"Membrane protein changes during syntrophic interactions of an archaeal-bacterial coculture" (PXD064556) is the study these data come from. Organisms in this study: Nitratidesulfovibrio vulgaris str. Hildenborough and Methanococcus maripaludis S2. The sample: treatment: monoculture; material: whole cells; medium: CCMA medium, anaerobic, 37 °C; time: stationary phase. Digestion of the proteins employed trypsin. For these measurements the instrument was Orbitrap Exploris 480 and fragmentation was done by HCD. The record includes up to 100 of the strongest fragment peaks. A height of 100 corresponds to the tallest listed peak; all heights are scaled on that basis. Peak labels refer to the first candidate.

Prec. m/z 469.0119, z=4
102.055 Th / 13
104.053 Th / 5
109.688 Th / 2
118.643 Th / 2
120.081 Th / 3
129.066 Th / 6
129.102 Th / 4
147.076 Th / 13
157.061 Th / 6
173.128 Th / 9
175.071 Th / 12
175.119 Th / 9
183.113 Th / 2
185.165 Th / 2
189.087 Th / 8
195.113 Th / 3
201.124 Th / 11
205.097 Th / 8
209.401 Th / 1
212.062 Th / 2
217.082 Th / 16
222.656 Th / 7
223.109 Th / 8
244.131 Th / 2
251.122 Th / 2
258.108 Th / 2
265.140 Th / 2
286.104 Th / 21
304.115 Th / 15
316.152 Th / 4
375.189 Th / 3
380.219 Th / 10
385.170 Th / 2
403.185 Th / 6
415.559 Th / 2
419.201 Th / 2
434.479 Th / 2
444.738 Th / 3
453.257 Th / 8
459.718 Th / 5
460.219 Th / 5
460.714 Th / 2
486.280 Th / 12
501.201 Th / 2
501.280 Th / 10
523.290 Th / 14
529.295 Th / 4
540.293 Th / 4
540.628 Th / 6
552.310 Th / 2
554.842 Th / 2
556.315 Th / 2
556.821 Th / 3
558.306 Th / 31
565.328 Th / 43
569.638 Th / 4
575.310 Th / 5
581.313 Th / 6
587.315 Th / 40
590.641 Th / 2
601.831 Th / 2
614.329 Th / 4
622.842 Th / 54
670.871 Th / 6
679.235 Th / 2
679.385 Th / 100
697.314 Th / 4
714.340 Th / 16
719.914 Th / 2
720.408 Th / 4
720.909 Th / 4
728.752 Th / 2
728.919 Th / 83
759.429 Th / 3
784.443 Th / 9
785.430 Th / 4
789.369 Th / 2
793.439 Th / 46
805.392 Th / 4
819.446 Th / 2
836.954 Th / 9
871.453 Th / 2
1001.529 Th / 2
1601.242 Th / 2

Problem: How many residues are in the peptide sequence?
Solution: It has 15 residues.

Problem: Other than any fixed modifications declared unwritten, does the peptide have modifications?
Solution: No modifications to list.

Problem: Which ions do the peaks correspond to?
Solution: y1 +R 175.12 | y3^2 +IR 222.66 | y5 +WE 759.43 | y5^2 380.22 | y6^2 +E 444.74 | y7^2 +L 501.28 | y8^2 +K 565.33 | y9^2 +D 622.84 | y9^3 415.56 | y10^2 +L 679.39 | y10^3 453.26 | y11^2 +V 728.92 | y11^3 486.28 | y12^2 +E 793.44 | y12^3 529.30 | y13^2 +S 836.95 | y13^3 558.31 | y14^3 +S 587.32 | b2 +IS 201.12 | y4-NH3 556.32 | y8-NH3^2 556.82 | y9-NH3^2 614.33 | y10-NH3^2 670.87 | y11-H2O^2 719.91 | y11-NH3^2 720.41 | b2-H2O 183.11 | a2 173.13 | SS-CO internal 147.08 | SS-H2O internal 157.06 | SS internal 175.07 | SE-CO internal 189.09 | SE internal 217.08 | DK internal 244.13 | SSE-H2O internal 286.10 | SSE internal 304.12 | SEV internal 316.15 | SSEV internal 403.19 | immonium E 102.06 | y11-NH3^2 iso1 720.91

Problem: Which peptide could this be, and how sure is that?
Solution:
1. ISSEVLDKLEWEIRR - 0.99